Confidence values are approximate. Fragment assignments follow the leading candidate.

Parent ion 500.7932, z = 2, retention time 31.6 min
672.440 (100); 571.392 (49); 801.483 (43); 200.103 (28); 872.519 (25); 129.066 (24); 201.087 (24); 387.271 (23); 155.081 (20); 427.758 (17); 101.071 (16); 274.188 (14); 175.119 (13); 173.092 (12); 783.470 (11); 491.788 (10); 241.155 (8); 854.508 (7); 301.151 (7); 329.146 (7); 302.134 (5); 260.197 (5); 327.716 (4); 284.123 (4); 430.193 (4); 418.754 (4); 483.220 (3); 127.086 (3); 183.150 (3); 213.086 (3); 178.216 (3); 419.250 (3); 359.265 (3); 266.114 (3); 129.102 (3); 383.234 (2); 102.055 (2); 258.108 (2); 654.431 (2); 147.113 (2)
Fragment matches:
a2: 101.071
imm. E: 102.055
b2: 129.066
int TA-H2O: 155.081
int TA: 173.092
y1: 175.119
b3: 200.103
int AE: 201.087
y2: 274.188
int AET-H2O: 284.123
a4: 301.151
int AET: 302.134
y6-H2O^2+: 327.716
b4: 329.146
y3: 387.271
y8-H2O^2+: 427.758
b5: 430.193
b6-H2O: 483.220
prec-H2O^2+: 491.788
y5: 571.392
y6-H2O: 654.431
y6: 672.440
y7-H2O: 783.470
y7: 801.483
y8-H2O: 854.508
y8: 872.519
Sequence: GAAETALLVR, probability 0.99
Modifications: none | Calculated monoisotopic mass: 999.5713 Da | Mass error: +0.6 ppm | Matched intensity: 91% | Bonds covered: 7 of 9 | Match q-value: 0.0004 | Observed mass: 999.572 Da | Termini: one end was not made by the enzyme

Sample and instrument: Recorded for this sample: run type: standard; material: synthetic tryptic peptide pool. Note that the data were acquired on Orbitrap Fusion ETD with HCD fragmentation. These are synthetic peptides, not a digest.